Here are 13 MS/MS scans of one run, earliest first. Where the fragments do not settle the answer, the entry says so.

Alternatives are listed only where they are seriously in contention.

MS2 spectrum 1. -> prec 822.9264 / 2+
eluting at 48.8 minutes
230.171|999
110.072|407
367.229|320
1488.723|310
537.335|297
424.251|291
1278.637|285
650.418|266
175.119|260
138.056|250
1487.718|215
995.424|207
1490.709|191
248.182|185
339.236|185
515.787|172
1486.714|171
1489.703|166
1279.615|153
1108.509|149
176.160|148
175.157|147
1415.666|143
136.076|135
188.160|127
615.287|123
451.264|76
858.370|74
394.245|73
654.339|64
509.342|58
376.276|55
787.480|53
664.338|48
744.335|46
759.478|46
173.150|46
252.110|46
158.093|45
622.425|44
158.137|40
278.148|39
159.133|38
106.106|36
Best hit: [TMT6plex]-HGLLHNEYNYR, 99%
Modifications: a TMT 6/10/11-plex tag on the N-terminus | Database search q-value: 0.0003 | Species: Felis catus
Fragment ions: 230.171: cleaved tag; 110.072: imm(H); 367.229: b1; 537.335: b3; 424.251: b2; 1278.637: y10; 650.418: b4; 175.119: y1; 995.424: y7; 339.236: a1; 515.787: b7++; 1108.509: y8; 136.076: imm(Y); 615.287: y4; 451.264: b6++; 858.370: y6; 394.245: b5++; 654.339: b9++; 509.342: a3; 787.480: b5; 744.335: y5; 759.478: a5; 252.110: internal-HN; 158.093: y1-NH3; 622.425: a4

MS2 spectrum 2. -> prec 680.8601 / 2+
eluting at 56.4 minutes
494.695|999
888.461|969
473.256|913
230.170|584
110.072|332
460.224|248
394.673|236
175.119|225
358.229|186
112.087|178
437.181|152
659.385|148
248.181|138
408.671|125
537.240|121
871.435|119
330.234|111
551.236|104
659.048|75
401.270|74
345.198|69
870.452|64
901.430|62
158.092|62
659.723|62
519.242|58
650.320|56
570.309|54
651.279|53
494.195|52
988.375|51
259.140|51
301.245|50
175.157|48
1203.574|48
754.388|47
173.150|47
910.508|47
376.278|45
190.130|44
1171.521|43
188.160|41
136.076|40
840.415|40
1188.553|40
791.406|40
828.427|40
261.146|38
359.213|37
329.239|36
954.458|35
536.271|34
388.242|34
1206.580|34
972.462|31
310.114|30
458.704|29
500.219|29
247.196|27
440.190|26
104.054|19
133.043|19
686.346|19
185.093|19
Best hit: [TMT6plex]-QDPPSMSITR, 99%
Modifications: a TMT 6/10/11-plex tag on the N-terminus | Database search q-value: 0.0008 | Species: Felis catus
Fragment ions: 888.461: y8; 473.256: b2; 230.170: cleaved tag; 175.119: y1; 358.229: b1; 112.087: imm(R-NH3); 871.435: y8-NH3; 330.234: a1; 870.452: y8-H2O; 158.092: y1-NH3; 570.309: b3; 259.140: y2-NH3; 754.388: b5; 791.406: y7; 954.458: b7-H2O; 972.462: b7; 500.219: internal-PPSMS; 104.054: imm(M)

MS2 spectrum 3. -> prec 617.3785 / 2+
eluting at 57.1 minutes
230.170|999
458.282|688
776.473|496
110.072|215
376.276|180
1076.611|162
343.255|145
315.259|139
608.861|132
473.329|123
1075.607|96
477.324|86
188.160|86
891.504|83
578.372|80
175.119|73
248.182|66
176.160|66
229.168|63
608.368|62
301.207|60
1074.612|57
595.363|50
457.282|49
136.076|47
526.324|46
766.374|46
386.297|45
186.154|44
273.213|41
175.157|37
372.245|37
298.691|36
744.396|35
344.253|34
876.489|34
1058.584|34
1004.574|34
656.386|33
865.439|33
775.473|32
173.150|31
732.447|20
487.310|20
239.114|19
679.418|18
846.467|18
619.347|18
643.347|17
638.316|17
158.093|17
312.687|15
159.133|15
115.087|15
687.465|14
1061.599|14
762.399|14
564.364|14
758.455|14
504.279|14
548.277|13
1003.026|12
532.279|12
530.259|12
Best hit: [TMT6plex]-IDPTTTK[TMT6plex], 99%
Modifications: a TMT 6/10/11-plex tag on the N-terminus and a TMT 6/10/11-plex tag on K7 | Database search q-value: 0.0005 | Species: Felis catus
Fragment ions: 230.170: cleaved tag; 458.282: b2; 776.473: y5; 376.276: y1; 343.255: b1; 315.259: a1; 608.861: prec-NH3++; 477.324: y2; 891.504: y6; 578.372: y3; 608.368: prec-H2O++; 656.386: b4; 679.418: y4; 758.455: y5-H2O

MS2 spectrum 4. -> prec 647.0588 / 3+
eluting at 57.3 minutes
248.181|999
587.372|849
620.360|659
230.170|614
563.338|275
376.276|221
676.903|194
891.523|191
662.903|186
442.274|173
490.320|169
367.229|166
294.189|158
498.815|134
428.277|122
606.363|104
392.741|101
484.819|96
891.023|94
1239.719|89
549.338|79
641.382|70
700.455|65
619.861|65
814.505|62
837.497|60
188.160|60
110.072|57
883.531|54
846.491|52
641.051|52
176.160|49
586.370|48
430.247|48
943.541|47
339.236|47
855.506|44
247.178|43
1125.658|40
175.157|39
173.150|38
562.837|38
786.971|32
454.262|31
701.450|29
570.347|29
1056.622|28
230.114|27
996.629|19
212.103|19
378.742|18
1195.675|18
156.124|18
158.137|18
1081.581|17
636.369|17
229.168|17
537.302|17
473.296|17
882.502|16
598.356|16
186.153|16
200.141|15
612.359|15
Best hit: [TMT6plex]-TVLRDEIIAWHK[TMT6plex], 80%
Fragment ions: 230.170: cleaved tag; 563.338: y7++; 376.276: y1; 442.274: y5++; 498.815: y6++; 641.382: prec-NH3+++; 814.505: b5; 110.072: imm(H); 883.531: y5; 641.051: prec-H2O+++; 943.541: b6; 1125.658: y7; 1056.622: b7; 996.629: y6; 612.359: b9-NH3++

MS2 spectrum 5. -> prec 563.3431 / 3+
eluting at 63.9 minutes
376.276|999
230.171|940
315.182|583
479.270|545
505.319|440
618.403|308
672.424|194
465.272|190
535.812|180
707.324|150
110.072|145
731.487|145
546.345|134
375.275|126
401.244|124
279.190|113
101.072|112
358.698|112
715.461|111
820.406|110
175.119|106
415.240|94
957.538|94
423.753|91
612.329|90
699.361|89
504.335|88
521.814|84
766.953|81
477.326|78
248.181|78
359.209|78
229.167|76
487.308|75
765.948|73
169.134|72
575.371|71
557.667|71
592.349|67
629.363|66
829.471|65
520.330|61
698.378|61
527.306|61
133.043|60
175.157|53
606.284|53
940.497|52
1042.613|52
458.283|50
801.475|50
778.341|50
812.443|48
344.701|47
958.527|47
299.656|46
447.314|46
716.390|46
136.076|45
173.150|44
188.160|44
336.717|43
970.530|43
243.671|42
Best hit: [TMT6plex]-RQDSLQLIEK[TMT6plex], 99%
Modifications: a TMT 6/10/11-plex tag on the N-terminus and a TMT 6/10/11-plex tag on K10 | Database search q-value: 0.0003 | Species: Felis catus
Fragment ions: 376.276: y1; 230.171: cleaved tag; 315.182: b3++; 479.270: b6++; 505.319: y2; 618.403: y3; 535.812: b7++; 731.487: y4; 101.072: imm(Q); 358.698: b4++; 415.240: b5++; 957.538: b6; 612.329: b3-NH3; 699.361: b4-NH3; 487.308: y2-H2O; 557.667: prec-NH3+++; 592.349: b8++; 629.363: b3; 829.471: b5; 698.378: b4-H2O; 940.497: b6-NH3; 801.475: a5; 812.443: b5-NH3; 716.390: b4

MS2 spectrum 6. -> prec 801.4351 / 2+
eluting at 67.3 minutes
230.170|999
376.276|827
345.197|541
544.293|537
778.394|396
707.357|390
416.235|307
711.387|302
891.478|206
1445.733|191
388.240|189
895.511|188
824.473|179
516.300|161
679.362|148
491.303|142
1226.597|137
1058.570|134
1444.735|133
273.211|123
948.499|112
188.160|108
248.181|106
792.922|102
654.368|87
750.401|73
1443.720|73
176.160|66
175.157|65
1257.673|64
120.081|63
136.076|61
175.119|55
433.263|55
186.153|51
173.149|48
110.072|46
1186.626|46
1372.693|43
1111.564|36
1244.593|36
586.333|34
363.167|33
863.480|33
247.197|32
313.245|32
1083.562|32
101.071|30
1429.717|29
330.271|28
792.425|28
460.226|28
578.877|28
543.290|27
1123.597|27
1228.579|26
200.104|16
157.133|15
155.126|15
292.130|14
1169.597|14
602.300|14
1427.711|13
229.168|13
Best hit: [TMT6plex]-DAQYALGYDK[TMT6plex], 99%
Modifications: a TMT 6/10/11-plex tag on the N-terminus and a TMT 6/10/11-plex tag on K10 | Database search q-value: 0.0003 | Species: Felis catus
Fragment ions: 230.170: cleaved tag; 376.276: y1; 345.197: b1; 544.293: b3; 778.394: b5; 707.357: b4; 416.235: b2; 711.387: y4; 891.478: b6; 388.240: a2; 895.511: y6; 824.473: y5; 516.300: a3; 679.362: a4; 491.303: y2; 1226.597: b9; 1058.570: y7; 948.499: b7; 792.922: prec-NH3++; 654.368: y3; 750.401: a5; 1257.673: y9; 136.076: imm(Y); 1186.626: y8; 1111.564: b8; 363.167: internal-AQY; 863.480: a6; 1083.562: a8; 101.071: imm(Q); 792.425: prec-H2O++; 200.104: internal-AQ; 292.130: internal-QY; 1169.597: y8-NH3

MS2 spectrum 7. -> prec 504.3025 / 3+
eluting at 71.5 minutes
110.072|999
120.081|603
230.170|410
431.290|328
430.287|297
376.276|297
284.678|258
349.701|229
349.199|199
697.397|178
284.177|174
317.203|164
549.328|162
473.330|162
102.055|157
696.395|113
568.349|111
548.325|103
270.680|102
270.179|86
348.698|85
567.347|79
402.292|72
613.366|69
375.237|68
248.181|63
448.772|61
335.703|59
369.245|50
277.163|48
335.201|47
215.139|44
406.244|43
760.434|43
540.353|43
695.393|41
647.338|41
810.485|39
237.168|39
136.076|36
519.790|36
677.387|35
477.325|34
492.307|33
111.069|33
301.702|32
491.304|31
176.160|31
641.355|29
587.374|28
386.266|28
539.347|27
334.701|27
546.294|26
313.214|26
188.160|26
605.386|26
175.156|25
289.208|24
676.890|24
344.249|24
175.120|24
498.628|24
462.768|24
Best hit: [TMT6plex]-RPFFFNPK[TMT6plex], 98%
Modifications: a TMT 6/10/11-plex tag on the N-terminus and a TMT 6/10/11-plex tag on K8 | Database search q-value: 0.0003 | Species: Felis catus
Fragment ions: 120.081: imm(F); 230.170: cleaved tag; 376.276: y1; 473.330: y2; 613.366: b3-NH3; 760.434: b4-NH3; 237.168: y2++; 519.790: b6++; 587.374: y3; 498.628: prec-NH3+++; 462.768: b5++

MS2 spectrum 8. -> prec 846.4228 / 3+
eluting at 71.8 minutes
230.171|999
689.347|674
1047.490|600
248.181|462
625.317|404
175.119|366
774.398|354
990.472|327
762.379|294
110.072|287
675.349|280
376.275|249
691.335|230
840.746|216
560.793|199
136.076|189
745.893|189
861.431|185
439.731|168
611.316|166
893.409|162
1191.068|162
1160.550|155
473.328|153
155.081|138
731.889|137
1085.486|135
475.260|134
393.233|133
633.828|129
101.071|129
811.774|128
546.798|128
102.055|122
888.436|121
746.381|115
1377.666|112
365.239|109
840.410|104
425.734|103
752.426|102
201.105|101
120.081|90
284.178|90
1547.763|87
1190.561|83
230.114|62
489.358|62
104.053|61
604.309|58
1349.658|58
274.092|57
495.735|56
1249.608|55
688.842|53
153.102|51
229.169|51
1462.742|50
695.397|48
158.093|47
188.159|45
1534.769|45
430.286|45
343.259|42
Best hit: [TMT6plex]-AYREELEEQLGPMASETQAR, 99%
Modifications: a TMT 6/10/11-plex tag on the N-terminus | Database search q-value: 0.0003 | Species: Felis catus
Fragment ions: 230.171: cleaved tag; 689.347: b9++; 1047.490: y10; 625.317: b8++; 175.119: y1; 774.398: b11++; 990.472: y9; 762.379: y7; 691.335: y6; 840.746: prec-NH3+++; 560.793: b7++; 136.076: imm(Y); 745.893: b10++; 861.431: b5-NH3; 439.731: b5++; 893.409: y8; 1160.550: y11; 155.081: internal-GP; 475.260: y4; 101.071: imm(Q); 102.055: imm(E); 888.436: b13++; 1377.666: b9; 840.410: prec-H2O+++; 1547.763: b11; 230.114: internal-TQ; 104.053: imm(M); 604.309: y5; 495.735: y9++; 1249.608: b8; 158.093: y1-NH3

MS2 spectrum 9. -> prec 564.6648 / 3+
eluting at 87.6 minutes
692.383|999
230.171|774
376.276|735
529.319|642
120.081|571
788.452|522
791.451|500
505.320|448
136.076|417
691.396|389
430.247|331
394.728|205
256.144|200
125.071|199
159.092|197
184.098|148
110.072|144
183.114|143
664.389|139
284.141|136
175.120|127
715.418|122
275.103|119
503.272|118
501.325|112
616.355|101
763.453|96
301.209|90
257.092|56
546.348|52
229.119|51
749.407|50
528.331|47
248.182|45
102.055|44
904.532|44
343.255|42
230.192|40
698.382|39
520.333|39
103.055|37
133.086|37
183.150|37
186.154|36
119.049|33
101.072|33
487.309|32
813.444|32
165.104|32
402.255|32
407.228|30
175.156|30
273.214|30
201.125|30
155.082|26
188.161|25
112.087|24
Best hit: [TMT6plex]-AEVYVIPWEK[TMT6plex], 99%
Modifications: a TMT 6/10/11-plex tag on the N-terminus and a TMT 6/10/11-plex tag on K10 | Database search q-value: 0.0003 | Species: Felis catus
Fragment ions: 692.383: b4; 230.171: cleaved tag; 376.276: y1; 529.319: b3; 788.452: y4; 791.451: b5; 505.320: y2; 136.076: imm(Y); 691.396: y3; 430.247: b2; 394.728: y4++; 256.144: internal-PW-CO; 159.092: imm(W); 664.389: a4; 284.141: internal-PW; 501.325: a3; 763.453: a5; 301.209: b1; 229.119: internal-EV; 102.055: imm(E); 904.532: b6; 487.309: y2-H2O; 402.255: a2; 273.214: a1; 201.125: internal-EV-CO

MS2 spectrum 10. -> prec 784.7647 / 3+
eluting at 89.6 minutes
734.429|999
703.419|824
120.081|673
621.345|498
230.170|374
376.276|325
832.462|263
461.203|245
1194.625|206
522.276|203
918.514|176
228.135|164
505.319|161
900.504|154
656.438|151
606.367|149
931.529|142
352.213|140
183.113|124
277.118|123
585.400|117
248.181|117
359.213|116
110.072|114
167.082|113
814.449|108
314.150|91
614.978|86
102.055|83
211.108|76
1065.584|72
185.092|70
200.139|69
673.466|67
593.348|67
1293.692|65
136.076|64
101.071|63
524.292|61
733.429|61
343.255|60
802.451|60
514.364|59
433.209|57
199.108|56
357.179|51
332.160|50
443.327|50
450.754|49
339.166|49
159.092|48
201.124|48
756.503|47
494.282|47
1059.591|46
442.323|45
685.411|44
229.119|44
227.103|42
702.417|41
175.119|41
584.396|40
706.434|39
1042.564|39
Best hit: [TMT6plex]-EYVLPSFEVQVEPTEK[TMT6plex], 99%
Modifications: a TMT 6/10/11-plex tag on the N-terminus and a TMT 6/10/11-plex tag on K16 | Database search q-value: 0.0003 | Species: Felis catus
Fragment ions: 734.429: b4; 703.419: y4; 120.081: imm(F); 621.345: b3; 230.170: cleaved tag; 376.276: y1; 832.462: y5; 461.203: internal-PSFE; 1194.625: b8; 522.276: b2; 918.514: b6; 228.135: internal-VQ; 505.319: y2; 900.504: b6-H2O; 606.367: y3; 931.529: y6; 352.213: y4++; 277.118: internal-FE; 359.213: b1; 167.082: internal-PS-H2O; 814.449: y5-H2O; 314.150: internal-PSF-H2O; 102.055: imm(E); 211.108: internal-EV-H2O; 1065.584: b7; 185.092: internal-PS; 200.139: internal-VQ-CO; 593.348: a3; 1293.692: b9; 136.076: imm(Y); 101.071: imm(Q); 199.108: internal-PT; 357.179: internal-EVQ; 332.160: internal-PSF; 339.166: internal-EVQ-H2O; 201.124: internal-EV-CO; 494.282: a2; 1059.591: y7; 685.411: y4-H2O; 229.119: internal-EV; 227.103: internal-EP; 706.434: a4; 1042.564: y7-NH3

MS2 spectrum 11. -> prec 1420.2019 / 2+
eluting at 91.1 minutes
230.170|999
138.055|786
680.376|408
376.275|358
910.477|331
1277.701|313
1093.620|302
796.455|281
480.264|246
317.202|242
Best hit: [TMT6plex]-SYLSMVGSC[Carbamidomethyl]C[Carbamidomethyl]TSPSPTVC[Carbamidomethyl]FLK[TMT6plex], 90%
Modifications: a TMT 6/10/11-plex tag on the N-terminus, carbamidomethylation on C9, carbamidomethylation on C10, carbamidomethylation on C18 and a TMT 6/10/11-plex tag on K21 | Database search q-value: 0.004 | Species: Felis catus
Fragment ions: 230.170: cleaved tag; 680.376: b4; 376.275: y1; 910.477: b6; 1277.701: y9; 1093.620: y7; 796.455: y4; 480.264: b2; 317.202: b1

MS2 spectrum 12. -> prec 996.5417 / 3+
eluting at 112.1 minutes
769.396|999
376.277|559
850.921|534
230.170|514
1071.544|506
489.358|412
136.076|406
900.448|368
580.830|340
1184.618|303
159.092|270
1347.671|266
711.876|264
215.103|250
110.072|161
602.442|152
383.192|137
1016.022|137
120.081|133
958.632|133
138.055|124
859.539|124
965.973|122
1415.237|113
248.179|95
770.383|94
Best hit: [TMT6plex]-K[TMT6plex]ELSEDFDDYVMVVEQIIK[TMT6plex], 90%
Modifications: a TMT 6/10/11-plex tag on the N-terminus, a TMT 6/10/11-plex tag on K1 and a TMT 6/10/11-plex tag on K19 | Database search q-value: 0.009 | Species: Felis catus
Fragment ions: 769.396: b9++; 376.277: y1; 850.921: b10++; 230.170: cleaved tag; 1071.544: y16-NH3++; 489.358: y2; 136.076: imm(Y); 900.448: b11++; 580.830: b6++; 711.876: b8++; 602.442: y3; 120.081: imm(F); 859.539: y5; 965.973: b12++

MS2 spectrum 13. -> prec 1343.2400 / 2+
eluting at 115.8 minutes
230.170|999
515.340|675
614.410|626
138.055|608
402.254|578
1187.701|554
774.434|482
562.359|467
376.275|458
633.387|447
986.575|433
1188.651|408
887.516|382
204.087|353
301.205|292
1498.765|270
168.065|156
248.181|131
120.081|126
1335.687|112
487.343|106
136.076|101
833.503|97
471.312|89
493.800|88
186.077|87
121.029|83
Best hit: [TMT6plex]-ATLVC[Carbamidomethyl]LVSDFYPSGLTVAWK[TMT6plex], 99%
Modifications: a TMT 6/10/11-plex tag on the N-terminus, carbamidomethylation on C5 and a TMT 6/10/11-plex tag on K20 | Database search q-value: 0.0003
Fragment ions: 230.170: cleaved tag; 515.340: b3; 614.410: b4; 402.254: b2; 1187.701: y9; 774.434: b5; 562.359: y2; 376.275: y1; 633.387: y3; 986.575: b7; 1188.651: b9; 887.516: b6; 301.205: b1; 1498.765: b11; 120.081: imm(F); 487.343: a3; 136.076: imm(Y); 833.503: y5

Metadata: The specimen is from Felis catus. Conditions of this sample: material: serum. Proteins were digested with trypsin. Measured on Q Exactive.